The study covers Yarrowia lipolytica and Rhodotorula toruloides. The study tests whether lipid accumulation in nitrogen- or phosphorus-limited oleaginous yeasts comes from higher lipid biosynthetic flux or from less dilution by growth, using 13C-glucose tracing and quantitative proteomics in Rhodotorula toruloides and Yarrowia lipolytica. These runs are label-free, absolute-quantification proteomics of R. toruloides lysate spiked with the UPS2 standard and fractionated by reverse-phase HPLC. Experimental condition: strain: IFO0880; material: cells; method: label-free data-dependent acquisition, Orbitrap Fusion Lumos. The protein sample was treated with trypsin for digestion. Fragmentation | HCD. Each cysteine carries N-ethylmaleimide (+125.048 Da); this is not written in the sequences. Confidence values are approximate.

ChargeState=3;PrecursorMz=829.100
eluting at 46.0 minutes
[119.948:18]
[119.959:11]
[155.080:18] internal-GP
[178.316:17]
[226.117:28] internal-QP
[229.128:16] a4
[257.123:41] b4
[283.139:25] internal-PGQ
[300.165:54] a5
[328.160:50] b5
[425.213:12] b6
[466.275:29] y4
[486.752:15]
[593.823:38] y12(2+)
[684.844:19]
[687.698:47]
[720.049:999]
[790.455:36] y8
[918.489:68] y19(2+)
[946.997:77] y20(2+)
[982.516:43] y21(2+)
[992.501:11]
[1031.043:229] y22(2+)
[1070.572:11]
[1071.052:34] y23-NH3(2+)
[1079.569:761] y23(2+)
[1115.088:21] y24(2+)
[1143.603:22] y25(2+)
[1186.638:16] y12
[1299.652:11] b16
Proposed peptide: GAAGAPPAGPGGRPGQPPAMPAGVPPPR
Probability correct: 0.90
Modifications: none; Intensity explained: 59%; Cleavages seen: 10 of 27; Neutral mass: 2484.278 Da; Residues the ladder does not order: G1-A3, P10-Q16, P17-M20, P21-V24, P25-R28